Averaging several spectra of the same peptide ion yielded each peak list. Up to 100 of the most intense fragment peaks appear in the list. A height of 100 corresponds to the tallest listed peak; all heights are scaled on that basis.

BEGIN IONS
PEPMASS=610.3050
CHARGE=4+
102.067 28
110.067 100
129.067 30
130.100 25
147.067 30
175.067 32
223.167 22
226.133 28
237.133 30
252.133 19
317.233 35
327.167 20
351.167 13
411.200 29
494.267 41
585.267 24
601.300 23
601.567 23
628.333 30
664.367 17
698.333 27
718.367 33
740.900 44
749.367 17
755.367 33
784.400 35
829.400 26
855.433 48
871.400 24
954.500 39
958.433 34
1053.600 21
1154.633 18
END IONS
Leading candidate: SSSSVHLMEPQTTVVHNATDGIK
Assignment confidence: firm
Close rivals: none close
Molecular formula: C102H168N30O37S
Intensity explained: 58%
Cleavages seen: 12 of 22
From protein: Calcium/calmodulin-dependent protein kinase type II subunit gamma (Camk2g, P11730)
Residues the ladder does not order: S3-H6, P10-Q11, N17-K23
Explained peaks: 175.067: b2; 237.133: internal VH; 327.167: internal PQT; 351.167: y7-NH3++; 411.200: internal SSVH; 494.267: y14+++; 585.267: b6; 628.333: y12++; 698.333: b7; 718.367: y7; 740.900: y14++; 755.367: y21+++; 784.400: y22+++; 829.400: b8; 855.433: y8; 954.500: y9; 958.433: b9; 1053.600: y10; 1154.633: y11

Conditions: The sample comes from Rattus norvegicus. MS2 fragmentation method: CID.